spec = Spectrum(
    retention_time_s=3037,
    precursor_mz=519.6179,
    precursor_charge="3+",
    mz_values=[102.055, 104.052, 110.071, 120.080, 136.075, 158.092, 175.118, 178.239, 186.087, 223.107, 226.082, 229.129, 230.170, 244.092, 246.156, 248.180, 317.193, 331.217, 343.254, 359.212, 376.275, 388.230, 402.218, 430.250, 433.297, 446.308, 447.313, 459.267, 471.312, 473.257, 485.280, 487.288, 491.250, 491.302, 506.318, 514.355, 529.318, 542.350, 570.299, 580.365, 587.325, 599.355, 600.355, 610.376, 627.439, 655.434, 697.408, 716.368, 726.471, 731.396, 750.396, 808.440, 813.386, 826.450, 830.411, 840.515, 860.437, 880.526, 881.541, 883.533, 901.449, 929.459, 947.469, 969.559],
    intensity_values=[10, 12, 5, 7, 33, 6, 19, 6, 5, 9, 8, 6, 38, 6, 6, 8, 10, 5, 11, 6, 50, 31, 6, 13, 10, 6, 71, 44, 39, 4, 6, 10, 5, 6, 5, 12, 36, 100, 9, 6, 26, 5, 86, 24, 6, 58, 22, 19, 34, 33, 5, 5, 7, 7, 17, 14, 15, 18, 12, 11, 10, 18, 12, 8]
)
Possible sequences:
* (tmt)-EAVAMESYAK(tmt) (very strong)
PTMs: a TMT 6/10/11-plex tag on the N-terminus and a TMT 6/10/11-plex tag on K10; Formula: C63[13C]8H115N13[15N]2O21S; Theoretical neutral mass: 1555.8322 Da; Intensity explained: 43%; Bond coverage: 9 of 9; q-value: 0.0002; Measured neutral mass: 1555.832 Da; Order not fixed by the main ion series: none
Ion assignments: 376.28: y1+, 447.31: y2+, 610.38: y3+, 697.41: y4+, 826.45: y5+, 359.21: b1+, 430.25: b2+, 529.32: b3+, 600.36: b4+, 731.40: b5+, 860.44: b6+, 947.47: b7+, 808.44: y5-H2O+, 929.46: b7-H2O+, 331.22: a1+, 102.06: imm E, 104.05: imm M, 136.08: imm Y, 230.17: whole tag

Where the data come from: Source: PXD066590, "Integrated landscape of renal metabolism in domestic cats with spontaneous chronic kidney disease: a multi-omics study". The sample under study is from Felis catus. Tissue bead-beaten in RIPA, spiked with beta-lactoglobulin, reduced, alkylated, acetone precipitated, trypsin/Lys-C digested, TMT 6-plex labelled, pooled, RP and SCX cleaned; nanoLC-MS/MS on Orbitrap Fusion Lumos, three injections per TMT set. The sample: material: kidney medulla. Digestion enzyme: trypsin. Mass spectrometer used: Orbitrap Fusion Lumos.